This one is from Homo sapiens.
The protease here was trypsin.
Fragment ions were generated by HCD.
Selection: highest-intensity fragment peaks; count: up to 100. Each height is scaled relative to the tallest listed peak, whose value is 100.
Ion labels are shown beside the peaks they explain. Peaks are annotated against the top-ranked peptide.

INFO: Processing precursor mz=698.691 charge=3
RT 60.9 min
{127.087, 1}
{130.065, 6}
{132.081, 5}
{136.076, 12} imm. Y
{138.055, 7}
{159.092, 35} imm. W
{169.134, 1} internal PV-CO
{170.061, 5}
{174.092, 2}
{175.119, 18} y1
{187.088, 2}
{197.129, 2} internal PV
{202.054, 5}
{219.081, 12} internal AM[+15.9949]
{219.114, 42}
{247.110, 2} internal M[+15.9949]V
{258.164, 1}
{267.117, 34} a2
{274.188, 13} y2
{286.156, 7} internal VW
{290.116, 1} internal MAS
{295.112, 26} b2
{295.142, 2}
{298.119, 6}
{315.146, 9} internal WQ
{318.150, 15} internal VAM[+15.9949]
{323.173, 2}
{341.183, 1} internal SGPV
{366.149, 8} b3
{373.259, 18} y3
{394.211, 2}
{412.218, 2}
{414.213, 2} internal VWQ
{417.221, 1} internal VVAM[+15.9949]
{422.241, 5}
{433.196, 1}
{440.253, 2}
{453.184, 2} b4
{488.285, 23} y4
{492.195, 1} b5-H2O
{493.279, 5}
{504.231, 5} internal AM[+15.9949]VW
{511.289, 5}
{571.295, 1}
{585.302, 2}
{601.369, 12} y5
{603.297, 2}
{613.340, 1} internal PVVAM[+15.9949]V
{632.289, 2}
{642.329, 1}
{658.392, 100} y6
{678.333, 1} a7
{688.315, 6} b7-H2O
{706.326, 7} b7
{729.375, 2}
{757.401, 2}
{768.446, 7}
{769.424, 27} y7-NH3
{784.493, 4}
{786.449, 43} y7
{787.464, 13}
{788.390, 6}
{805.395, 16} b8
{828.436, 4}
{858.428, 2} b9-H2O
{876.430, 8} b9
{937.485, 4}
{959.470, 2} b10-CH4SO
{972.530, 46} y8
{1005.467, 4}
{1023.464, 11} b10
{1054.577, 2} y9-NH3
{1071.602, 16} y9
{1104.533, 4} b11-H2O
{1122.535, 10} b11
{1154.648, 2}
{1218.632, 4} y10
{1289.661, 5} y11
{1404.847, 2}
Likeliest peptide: YMASGPVVAM[+15.9949]VWQGLDVVR
ID confidence: almost certain
Other possibilities: none in contention
Mods: oxidation on M10 | Chemical formula: C94H148N24O26S2 | Bonds covered: 15 of 18 | From protein: Nucleoside diphosphate kinase 3 (NME3, Q13232) | Position in protein: 84-102 | Protein's organism: Homo sapiens